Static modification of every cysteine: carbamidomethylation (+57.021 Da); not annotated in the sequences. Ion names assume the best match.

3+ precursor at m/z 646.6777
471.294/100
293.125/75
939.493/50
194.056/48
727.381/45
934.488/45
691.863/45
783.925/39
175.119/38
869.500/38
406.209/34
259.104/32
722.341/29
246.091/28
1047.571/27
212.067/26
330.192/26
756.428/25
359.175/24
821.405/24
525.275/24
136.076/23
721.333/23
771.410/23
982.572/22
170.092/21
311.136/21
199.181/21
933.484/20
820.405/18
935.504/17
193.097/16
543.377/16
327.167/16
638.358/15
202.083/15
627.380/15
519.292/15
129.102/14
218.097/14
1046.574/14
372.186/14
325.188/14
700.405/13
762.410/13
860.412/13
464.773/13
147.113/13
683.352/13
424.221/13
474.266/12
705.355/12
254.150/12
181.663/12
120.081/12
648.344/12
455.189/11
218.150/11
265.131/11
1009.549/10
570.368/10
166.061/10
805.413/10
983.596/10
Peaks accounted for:
m/z 175.119: y1
m/z 543.377: y4
m/z 464.773: y8²⁺
m/z 691.863: y12²⁺
m/z 727.381: y13²⁺
m/z 783.925: y14²⁺
m/z 202.083: b2
m/z 259.104: b3
m/z 372.186: b4
m/z 683.352: y12-NH3²⁺
Sequence: SNGLIAPNQDAQADVLRR, probability 0.90
Calculated monoisotopic mass: 1937.0079 Da; Mass error: +1.7 ppm; Intensity explained: 19%; Backbone bonds with an ion: 8 of 17; Protein: Polyketide synthase Pks13 (pks13, I6X8D2); Position in protein: 388-405; Taxon: Mycobacterium tuberculosis; Order taken from the database: S1-N2, P7-D10, A11-D14, V15-R17
Apparently also in the isolation window: NMLLVSECVAR [z=2] - b2 246.091, b3 359.175, y6 721.333, y7 820.405, y8 933.484, y9 1046.574

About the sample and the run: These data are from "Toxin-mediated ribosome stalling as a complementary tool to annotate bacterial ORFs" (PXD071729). Species: Mycobacterium tuberculosis H37Rv. Proteins were subjected to digestion with trypsin. The spectra were recorded on Orbitrap Eclipse.